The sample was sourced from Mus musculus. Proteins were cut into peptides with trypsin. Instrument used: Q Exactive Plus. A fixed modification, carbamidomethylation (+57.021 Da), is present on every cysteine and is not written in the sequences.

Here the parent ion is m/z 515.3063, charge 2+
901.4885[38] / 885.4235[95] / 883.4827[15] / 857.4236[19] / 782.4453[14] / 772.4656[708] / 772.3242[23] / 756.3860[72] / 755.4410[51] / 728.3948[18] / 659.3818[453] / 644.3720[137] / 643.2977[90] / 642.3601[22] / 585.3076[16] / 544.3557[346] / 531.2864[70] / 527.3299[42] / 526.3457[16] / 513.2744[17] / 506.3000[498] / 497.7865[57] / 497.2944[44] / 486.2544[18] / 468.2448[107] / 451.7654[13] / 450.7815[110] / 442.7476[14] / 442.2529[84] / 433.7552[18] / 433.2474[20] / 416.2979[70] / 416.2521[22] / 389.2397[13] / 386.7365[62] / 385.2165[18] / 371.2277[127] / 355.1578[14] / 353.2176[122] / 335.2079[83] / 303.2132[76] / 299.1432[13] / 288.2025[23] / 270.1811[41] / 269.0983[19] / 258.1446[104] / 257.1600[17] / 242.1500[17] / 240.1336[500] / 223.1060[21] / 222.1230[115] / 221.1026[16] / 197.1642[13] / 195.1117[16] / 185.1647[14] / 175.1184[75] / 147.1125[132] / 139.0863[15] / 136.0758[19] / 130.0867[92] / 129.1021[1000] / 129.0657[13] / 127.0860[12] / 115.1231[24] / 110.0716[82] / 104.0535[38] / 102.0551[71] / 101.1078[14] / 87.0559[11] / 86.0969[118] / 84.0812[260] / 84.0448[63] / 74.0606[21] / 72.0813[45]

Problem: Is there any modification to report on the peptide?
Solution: No modification to report.

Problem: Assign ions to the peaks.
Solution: 84.04: Imm-E-H2O; 84.08: Imm-K-NH3; 86.10: Imm-L/I; 101.11: Imm-K; 102.06: a1; 129.10: y1-H2O; 130.09: y1-NH3; 147.11: y1; 240.13: b2-H2O; 242.15: int. QL; 258.14: b2; 299.14: b5-NH3++; 303.21: y2; 353.22: b3-H2O; 371.23: b3; 386.74: y6++; 416.30: y3; 433.25: b7-H2O++; 442.25: b7++; 450.78: y7++; 468.24: b4-H2O; 486.25: b4; 506.30: p-H2O++; 513.27: int. DQLR; 526.35: y4-H2O; 527.33: y4-NH3; 544.36: y4; 642.36: y5-NH3; 659.38: y5; 755.44: y6-NH3; 772.47: y6

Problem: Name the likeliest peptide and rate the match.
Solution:
  EKLDQLRK, probability 99%
Apparently also in the isolation window: RVEEELEK (2+), giving 385.22: b3; 389.24: y3; 756.39: b6; 885.42: b7